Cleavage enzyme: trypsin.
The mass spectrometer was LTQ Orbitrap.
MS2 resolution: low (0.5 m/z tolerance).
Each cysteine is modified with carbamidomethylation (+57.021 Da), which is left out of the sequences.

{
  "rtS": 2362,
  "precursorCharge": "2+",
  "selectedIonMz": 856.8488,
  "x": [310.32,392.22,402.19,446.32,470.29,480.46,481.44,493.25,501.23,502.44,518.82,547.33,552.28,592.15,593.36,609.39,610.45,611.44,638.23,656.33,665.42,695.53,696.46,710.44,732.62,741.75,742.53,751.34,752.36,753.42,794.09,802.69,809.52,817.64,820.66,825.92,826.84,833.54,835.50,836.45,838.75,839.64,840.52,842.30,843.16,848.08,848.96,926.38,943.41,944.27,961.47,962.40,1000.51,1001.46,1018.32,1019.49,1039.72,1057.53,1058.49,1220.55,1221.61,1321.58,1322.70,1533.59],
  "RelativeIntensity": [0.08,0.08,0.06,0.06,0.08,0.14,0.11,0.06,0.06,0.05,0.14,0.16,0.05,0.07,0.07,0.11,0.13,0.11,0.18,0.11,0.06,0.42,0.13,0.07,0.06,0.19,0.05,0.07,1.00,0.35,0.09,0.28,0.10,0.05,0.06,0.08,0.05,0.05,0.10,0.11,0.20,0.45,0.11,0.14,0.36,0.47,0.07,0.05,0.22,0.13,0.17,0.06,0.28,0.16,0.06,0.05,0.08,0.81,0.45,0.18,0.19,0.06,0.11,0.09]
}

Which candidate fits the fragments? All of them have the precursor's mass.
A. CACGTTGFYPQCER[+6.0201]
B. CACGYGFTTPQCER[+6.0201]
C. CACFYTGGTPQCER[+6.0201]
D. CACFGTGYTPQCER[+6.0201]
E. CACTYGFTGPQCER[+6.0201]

E, which is CACTYGFTGPQCER[+6.0201]. How many b and y ions match? 7 for A, 7 for B, 7 for C, 8 for D and 16 for E.

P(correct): 0.99
Identified fragments:
752.36 y6
1057.53 y9
848.08 parent-18^2+
1058.49 y9 M+1
695.53 y5
753.42 y6 M+1
1000.51 y8
943.41 b8-18
638.23 b5-18
1220.55 y10
961.47 b8
1001.46 y8 M+1
842.30 b7-18
944.27 b8-18 M+1
696.46 y5 M+1
836.45 y7-17
656.33 b5
835.50 y7-18
470.29 y3
392.22 b3
310.32 y2
1321.58 y11
1018.32 b9
493.25 b4
962.40 b8 M+1